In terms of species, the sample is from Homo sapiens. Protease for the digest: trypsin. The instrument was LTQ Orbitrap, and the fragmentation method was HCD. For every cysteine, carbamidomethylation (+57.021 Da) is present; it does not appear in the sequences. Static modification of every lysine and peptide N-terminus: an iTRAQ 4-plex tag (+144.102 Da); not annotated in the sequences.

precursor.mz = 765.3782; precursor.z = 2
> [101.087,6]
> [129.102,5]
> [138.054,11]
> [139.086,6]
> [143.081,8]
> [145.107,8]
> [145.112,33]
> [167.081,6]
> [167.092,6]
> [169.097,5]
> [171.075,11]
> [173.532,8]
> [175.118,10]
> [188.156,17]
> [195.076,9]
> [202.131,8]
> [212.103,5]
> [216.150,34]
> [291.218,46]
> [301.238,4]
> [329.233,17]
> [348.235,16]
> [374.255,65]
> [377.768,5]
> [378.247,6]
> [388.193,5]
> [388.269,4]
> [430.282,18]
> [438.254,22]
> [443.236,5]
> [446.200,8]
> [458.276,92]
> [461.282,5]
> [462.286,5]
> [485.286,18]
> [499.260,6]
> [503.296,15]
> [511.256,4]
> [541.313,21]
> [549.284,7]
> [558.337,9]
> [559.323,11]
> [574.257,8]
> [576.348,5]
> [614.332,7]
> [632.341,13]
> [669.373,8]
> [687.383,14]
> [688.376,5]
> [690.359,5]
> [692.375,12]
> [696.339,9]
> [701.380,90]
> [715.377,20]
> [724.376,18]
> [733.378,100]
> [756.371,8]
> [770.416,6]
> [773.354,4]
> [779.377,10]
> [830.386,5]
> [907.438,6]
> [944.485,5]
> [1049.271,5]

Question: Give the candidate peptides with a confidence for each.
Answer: ALETQM[Oxidation]EEM[Oxidation]K (prob. 0.99)

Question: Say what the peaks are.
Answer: 188.156 a1, 216.150 b1, 291.218 y1, 301.238 a2, 329.233 b2, 374.255 y2-CH4SO, 430.282 a3, 438.254 y2, 458.276 b3, 503.296 y3-CH4SO, 541.313 b4-H2O, 549.284 y3-H2O, 559.323 b4, 632.341 y4-CH4SO, 669.373 b5-H2O, 687.383 b5, 696.339 y4, 733.378 prec-CH4SO^2, 756.371 prec-H2O^2, 779.377 y5-CH4SO, 907.438 y6-CH4SO